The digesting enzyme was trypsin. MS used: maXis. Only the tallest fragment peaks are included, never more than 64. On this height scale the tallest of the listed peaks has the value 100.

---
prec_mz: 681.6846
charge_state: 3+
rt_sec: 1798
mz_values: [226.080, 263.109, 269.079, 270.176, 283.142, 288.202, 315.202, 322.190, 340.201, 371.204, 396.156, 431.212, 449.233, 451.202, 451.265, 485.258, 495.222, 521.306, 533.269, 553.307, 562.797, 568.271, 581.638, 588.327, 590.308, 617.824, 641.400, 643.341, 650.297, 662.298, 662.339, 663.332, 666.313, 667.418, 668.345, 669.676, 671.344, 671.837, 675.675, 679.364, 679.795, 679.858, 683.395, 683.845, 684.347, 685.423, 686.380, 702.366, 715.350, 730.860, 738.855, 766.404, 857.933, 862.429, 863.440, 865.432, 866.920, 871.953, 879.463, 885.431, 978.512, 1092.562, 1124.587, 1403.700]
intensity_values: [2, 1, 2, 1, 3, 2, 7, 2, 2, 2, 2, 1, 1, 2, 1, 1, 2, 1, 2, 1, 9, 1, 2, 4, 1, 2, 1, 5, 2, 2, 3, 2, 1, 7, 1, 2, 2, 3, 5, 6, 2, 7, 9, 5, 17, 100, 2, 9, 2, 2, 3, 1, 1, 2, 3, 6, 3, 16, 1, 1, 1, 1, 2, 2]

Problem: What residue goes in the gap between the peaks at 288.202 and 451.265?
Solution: The match is tyrosine (Y): gap 163.063, residue mass 163.063.

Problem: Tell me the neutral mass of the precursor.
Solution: 2042.032 Da, calculated as (m/z − 1.00728) × 3.

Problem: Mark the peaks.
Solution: 288.20 (y2 +LR), 451.27 (y3 +Y), 588.33 (y4 +H), 702.37 (y5 +N), 865.43 (y6 +Y), 978.51 (y7 +L), 1092.56 (y8 +N), 1403.70 (y11 +PDV), 766.40 (y12^2 +K), 871.95 (y14^2 +PN), 581.64 (y14^3), 643.34 (y16^3 +GK), 533.27 (b10^2), 671.34 (b12^2 +LY), 863.44 (y14-NH3^2), 283.14 (b3-H2O), 495.22 (b5-NH3), 662.34 (b12-H2O^2), 675.68 (prec-H2O^3)

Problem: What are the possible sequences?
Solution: N[Deamidated]GKPNKPDVNLYNHYLR (strong, 95%)